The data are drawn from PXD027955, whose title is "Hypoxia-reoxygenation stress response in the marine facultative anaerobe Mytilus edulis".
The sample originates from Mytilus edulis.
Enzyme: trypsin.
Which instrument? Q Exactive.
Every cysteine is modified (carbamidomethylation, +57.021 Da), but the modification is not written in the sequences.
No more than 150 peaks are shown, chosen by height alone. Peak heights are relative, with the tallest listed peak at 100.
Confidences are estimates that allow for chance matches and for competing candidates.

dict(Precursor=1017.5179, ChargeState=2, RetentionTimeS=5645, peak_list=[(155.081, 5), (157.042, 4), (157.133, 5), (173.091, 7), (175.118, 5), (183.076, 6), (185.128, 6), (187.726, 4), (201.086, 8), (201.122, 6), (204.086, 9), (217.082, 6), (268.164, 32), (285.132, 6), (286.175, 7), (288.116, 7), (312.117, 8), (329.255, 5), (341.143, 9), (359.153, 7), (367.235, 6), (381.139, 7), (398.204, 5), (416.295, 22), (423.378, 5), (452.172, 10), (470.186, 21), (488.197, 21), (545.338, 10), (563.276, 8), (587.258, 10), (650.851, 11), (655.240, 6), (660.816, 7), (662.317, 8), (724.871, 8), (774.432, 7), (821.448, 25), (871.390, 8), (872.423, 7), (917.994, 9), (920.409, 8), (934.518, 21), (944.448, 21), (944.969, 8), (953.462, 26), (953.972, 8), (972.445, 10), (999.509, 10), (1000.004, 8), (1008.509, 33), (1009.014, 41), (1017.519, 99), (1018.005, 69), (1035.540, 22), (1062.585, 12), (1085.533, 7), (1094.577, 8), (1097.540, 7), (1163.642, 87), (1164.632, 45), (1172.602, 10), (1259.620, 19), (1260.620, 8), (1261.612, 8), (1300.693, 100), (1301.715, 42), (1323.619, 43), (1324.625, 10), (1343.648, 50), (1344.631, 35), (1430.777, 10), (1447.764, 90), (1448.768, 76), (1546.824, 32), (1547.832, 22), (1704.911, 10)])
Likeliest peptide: EAESAVFHTQLFEELRK
Confidence in the match: confident
Calculated monoisotopic mass: 2033.0218 Da
Error: -0.3 ppm
Matched intensity: 56%
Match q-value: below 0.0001
Protein: Pyruvate kinase (MEDL_53070, A0A8S3U4G4)
Organism: Mytilus edulis
Observed mass: 2033.021 Da
Order not shown by the fragments: E1-A2, S4-A5, F12-E13, L15-R16
Assignments: 1300.693: y10; 1017.519: precursor^2; 1447.764: y11; 1163.642: y9; 1448.768: y11 M+1; 1009.014: precursor-H2O^2 M+1; 1008.509: precursor-H2O^2; 1546.824: y12; 821.448: y6; 416.295: y3; 1547.832: y12 M+1; 470.186: b5-H2O; 944.448: b16^2; 934.518: y7; 488.197: b5; 1062.585: y8; 650.851: y10^2; 972.445: b9; 545.338: y4; 587.258: b6; 1704.911: y14; 201.086: b2; 871.390: b8; 312.117: b3-H2O; 173.091: a2; 359.153: int. AESA; 288.116: int. AES; 285.132: int. FH; 183.076: b2-H2O; 217.082: int. ES